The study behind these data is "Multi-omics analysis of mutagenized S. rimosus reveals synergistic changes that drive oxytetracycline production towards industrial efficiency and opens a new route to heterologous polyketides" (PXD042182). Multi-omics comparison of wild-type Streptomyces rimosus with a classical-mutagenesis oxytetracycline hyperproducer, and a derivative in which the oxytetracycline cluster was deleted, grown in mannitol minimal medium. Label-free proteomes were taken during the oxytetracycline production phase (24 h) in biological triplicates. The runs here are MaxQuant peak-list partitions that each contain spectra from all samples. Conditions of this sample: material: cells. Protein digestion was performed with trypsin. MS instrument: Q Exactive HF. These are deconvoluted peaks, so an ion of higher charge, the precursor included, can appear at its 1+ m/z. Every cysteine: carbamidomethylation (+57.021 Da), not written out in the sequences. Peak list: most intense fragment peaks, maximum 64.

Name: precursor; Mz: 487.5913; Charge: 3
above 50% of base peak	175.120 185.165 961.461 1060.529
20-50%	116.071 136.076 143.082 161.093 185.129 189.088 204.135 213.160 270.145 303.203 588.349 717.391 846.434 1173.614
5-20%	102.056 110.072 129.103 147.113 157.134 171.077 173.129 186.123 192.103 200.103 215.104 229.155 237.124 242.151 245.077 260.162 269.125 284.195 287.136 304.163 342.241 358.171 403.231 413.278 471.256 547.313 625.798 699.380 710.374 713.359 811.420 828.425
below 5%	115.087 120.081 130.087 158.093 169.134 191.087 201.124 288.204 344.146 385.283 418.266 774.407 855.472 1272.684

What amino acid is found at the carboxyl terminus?
It is arginine (R).

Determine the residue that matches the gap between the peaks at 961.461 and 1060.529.
Observed difference: 99.068. Matching residue: valine (V). Residue mass: 99.068.

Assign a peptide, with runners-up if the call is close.
STVIVDEEGKVER
How sure: very strong, 99%
Other possibilities: none

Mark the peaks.
102.056 is immonium E; 158.093 is y(1)-NH3; 161.093 is a(2); 171.077 is b(2)-H2O; 173.129 is internal-TV-CO; 175.120 is y(1); 185.165 is internal-VI-CO; 186.123 is internal-GK; 189.088 is b(2); 201.124 is internal-TV; 213.160 is internal-VI; 215.104 is internal-VD; 245.077 is internal-DE; 260.162 is a(3); 270.145 is b(3)-H2O; 287.136 is y(2)-NH3; 304.163 is y(2); 344.146 is internal-VDE; 403.231 is y(3); 413.278 is internal-TVIV; 588.349 is y(5); 699.380 is y(6)-H2O; 717.391 is y(6); 828.425 is y(7)-H2O; 846.434 is y(7); 961.461 is y(8); 1060.529 is y(9); 1173.614 is y(10); 1272.684 is y(11)

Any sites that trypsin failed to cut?
1; cleavage was missed after K10.

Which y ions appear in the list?
y1, y2, y3, y5, y6, y7, y8, y9, y10 and y11.

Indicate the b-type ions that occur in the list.
b2.

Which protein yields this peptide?
thioredoxin-dependent peroxiredoxin (bcp2, A0ABY3Z5G8), residues 123 to 135.